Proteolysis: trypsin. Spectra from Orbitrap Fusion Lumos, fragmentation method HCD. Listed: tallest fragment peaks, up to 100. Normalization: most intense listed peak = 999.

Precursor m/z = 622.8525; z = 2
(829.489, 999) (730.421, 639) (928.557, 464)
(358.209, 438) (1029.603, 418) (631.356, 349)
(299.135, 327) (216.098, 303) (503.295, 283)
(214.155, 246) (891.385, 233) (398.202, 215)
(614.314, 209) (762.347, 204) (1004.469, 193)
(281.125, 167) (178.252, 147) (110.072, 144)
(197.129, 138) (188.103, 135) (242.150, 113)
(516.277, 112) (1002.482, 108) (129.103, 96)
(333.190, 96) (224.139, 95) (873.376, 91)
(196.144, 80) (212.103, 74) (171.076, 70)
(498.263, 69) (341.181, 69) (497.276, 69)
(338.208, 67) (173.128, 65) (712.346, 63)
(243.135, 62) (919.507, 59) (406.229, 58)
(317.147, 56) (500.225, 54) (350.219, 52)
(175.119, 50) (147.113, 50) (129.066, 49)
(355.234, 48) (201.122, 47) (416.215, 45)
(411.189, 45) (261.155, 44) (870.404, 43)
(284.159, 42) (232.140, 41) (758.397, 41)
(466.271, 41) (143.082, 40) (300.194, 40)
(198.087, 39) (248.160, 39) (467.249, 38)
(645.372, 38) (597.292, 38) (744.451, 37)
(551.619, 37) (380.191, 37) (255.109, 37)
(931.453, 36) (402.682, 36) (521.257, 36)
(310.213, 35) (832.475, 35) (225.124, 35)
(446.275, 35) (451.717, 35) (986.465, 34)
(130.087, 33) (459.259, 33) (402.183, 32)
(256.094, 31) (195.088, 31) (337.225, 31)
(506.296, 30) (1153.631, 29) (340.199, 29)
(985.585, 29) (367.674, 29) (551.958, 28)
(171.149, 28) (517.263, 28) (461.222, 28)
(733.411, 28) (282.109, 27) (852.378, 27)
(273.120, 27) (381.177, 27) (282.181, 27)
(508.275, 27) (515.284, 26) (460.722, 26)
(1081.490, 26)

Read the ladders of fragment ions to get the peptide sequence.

Precursor: m/z 622.8525; charge: 2+; neutral mass: 1243.690 Da.

y ladder as read from the C-terminus, with water plus a proton (19.018) as the base:
y1 175.119: +156.101 = R
y2 232.140: +57.021 = G
y3 333.190: +101.050 = T
y4 446.275: +113.085 = L/I
y5 503.295: +57.020 = G
y6 631.356: +128.061 = Q
y7 730.421: +99.065 = V
y8 829.489: +99.068 = V
y9 928.557: +99.068 = V
y10 1029.603: +101.046 = T
The gap from the last y ion to the whole peptide (MH+) is 215.09, which corresponds to a mass that would fit N + T, or Q + S

The b series is read from the N-terminus and starts from a proton (1.007):
b2 216.098: +215.091 = a mass that would fit N + T, or Q + S
b3 317.147: +101.049 = T
b4 416.215: +99.068 = V
b5 515.284: +99.069 = V

Sequence with mass gaps: <gap 215.091>TVVVQGLTGR. L stands for leucine or isoleucine, which have the same mass.

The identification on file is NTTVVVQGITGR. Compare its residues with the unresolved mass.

215.091: NT, 215.091 by calculation
The whole peptide comes to 1243.688 Da, against 1243.690 measured.

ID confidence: 0.99
Ion assignments: y1 = 175.119 | y2 = 232.140 | y3 = 333.190 | y4 = 446.275 | y5 = 503.295 | y6 = 631.356 | y7 = 730.421 | y8 = 829.489 | y9 = 928.557 | y10 = 1029.603 | b2 = 216.098 | b3 = 317.147 | b4 = 416.215 | b5 = 515.284 | y10-H2O++ = 506.296 | b2-H2O = 198.087 | b3-H2O = 299.135 | b4-H2O = 398.202 | b5-H2O = 497.276 | b5-NH3 = 498.263 | a2 = 188.103 | int(TV-CO) = 173.128 | int(TV) = 201.122 | int(TVV-H2O) = 282.181 | int(TVV) = 300.194
Probable co-eluting peptide: QLIEMDGTPNK/2 at m/z 623.31, with y1 = 147.113 | b2 = 242.150 | y2 = 261.155 | b3 = 355.234 | y3 = 358.209 | y4 = 459.259 | y5 = 516.277 | y7 = 762.347 | y8 = 891.385 | y9 = 1004.469